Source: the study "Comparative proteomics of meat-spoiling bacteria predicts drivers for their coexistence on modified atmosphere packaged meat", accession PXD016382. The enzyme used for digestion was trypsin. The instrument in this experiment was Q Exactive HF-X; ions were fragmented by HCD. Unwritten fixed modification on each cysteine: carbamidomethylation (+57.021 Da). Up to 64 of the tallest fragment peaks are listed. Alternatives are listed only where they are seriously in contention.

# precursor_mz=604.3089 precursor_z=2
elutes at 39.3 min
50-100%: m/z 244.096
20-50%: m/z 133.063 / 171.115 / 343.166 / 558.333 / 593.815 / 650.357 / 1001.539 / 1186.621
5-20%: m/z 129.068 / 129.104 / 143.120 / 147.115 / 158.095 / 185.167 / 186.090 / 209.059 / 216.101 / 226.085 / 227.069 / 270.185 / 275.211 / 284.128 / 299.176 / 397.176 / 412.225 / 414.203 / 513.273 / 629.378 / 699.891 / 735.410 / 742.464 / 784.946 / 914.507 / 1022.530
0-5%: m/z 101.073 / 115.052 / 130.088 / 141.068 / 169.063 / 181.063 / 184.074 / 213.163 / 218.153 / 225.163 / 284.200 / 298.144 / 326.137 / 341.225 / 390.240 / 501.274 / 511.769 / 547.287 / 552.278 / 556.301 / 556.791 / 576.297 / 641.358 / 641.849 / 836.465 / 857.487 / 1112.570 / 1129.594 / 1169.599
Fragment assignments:
129.104 y1-H2O
130.088 y1-NH3
147.115 y1
158.095 a2
169.063 b2-NH3
186.090 b2
218.153 y2
226.085 b3-NH3
511.769 y9++
547.287 y10++
836.465 y7
1022.530 y9
Proposed sequence: NAGEDFDKLAK
Reliability: likely
Close rivals: none
Observed mass: 1206.603 Da